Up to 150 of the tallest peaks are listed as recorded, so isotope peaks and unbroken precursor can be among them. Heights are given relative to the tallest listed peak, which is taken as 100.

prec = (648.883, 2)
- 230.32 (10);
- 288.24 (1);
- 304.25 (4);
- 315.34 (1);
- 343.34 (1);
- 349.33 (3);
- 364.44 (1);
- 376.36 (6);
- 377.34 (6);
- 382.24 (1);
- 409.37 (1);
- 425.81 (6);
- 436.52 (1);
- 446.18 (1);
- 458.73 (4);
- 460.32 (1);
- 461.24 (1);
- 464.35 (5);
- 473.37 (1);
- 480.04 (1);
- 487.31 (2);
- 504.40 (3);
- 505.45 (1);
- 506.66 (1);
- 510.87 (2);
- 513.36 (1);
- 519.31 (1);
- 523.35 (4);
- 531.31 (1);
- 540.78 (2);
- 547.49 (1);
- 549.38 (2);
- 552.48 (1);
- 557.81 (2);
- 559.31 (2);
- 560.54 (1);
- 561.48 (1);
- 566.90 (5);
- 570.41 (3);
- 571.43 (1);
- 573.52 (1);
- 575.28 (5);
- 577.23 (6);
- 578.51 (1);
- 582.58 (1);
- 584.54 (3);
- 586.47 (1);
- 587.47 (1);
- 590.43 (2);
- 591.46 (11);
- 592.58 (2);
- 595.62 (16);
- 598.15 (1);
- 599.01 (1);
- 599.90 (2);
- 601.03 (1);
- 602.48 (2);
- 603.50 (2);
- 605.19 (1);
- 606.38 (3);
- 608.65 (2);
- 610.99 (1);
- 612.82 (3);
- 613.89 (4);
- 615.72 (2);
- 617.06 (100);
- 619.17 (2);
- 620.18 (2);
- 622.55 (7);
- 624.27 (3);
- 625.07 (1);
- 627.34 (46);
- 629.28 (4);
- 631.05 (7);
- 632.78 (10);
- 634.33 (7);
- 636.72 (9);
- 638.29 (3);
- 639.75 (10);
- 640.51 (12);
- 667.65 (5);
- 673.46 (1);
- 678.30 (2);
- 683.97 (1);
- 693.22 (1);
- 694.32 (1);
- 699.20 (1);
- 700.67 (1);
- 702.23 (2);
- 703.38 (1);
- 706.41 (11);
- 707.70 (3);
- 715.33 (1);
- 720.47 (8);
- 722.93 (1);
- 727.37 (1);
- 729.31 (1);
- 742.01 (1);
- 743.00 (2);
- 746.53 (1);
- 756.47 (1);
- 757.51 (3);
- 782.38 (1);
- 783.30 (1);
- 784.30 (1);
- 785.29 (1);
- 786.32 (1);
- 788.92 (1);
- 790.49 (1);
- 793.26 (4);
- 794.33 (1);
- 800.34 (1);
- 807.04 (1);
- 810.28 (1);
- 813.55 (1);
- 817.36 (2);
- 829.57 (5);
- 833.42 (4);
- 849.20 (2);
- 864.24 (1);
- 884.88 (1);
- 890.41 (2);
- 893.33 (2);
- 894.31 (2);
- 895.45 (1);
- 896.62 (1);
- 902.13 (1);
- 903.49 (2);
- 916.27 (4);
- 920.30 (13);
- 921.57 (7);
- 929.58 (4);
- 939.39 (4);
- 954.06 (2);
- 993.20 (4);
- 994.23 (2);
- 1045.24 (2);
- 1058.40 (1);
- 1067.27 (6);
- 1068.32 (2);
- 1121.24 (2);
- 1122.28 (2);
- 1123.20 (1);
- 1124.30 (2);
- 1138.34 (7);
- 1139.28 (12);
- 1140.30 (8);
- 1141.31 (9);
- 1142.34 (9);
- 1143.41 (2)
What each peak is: 376.36 (y1), 504.40 (y2), 591.46 (y3), 720.47 (y4), 377.34 (b1), 464.35 (b2), 706.41 (b4), 921.57 (b6), 559.31 (b3-H2O), 349.33 (a1), 549.38 (a3), 639.75 (parent-H2O²⁺), 505.45 (y2 13C), 592.58 (y3 13C)
Peptide candidates:
#1 [TMT6plex]-FSLESQK[TMT6plex] [99%]
Modified residues: a TMT 6/10/11-plex tag on the N-terminus and a TMT 6/10/11-plex tag on K7; Elemental formula: C53[13C]8H99N11[15N]2O17; Calculated monoisotopic mass: 1295.7491 Da; Explained intensity: 13%; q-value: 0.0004; Measured neutral mass: 1295.751 Da; Order not shown by the fragments: none

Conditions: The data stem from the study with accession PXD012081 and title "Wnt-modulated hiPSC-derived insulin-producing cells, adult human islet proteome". The sample was obtained from Homo sapiens. Experimental condition: run type: fraction series; material: hiPSC-derived pancreatic endocrine cells and adult pancreatic islets (mixed in TMT pool); extract: basic pH reversed-phase peptide fraction. The protease here was trypsin. Fragmentation was carried out by CID, with Orbitrap Fusion as the instrument. Fragment tolerance: 0.5 m/z.